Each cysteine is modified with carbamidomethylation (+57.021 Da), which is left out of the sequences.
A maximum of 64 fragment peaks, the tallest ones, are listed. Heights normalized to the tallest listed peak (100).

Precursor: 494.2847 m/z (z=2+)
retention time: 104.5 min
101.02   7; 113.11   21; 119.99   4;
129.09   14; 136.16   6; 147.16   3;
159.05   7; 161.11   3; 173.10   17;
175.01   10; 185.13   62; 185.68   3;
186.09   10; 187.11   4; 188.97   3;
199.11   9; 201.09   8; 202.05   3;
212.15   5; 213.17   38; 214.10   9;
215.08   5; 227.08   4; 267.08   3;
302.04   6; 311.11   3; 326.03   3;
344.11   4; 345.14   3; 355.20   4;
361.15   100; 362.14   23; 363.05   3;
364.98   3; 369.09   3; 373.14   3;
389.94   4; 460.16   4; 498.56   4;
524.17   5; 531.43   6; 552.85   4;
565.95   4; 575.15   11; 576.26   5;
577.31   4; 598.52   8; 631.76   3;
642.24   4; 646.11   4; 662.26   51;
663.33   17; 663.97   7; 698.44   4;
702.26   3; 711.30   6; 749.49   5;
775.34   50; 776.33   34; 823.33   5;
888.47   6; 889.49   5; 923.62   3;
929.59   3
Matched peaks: 159.05 = imm(W) | 175.01 = y1 | 185.13 = a2 | 213.17 = b2 | 344.11 = y2-NH3 | 361.15 = y2 | 362.14 = y2 13C | 575.15 = y4 | 576.26 = y4 13C | 662.26 = y5 | 663.33 = y5 13C | 775.34 = y6 | 888.47 = y7
Sequence: VLISVDWR, high
Mods: none | Formula: C46H74N12O12 | Precursor mass error: -0.1 ppm | Intensity explained: 56% | Protein: Multimerin-2 (Mmrn2, A6H6E2) | Protein's organism: Mus musculus | Precursor neutral mass: 986.555 Da | Order taken from the database: V5-D6

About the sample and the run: Organism(s): Mus musculus. Proteins were digested with trypsin. Low-resolution MS/MS; allow 0.5 m/z on fragment masses.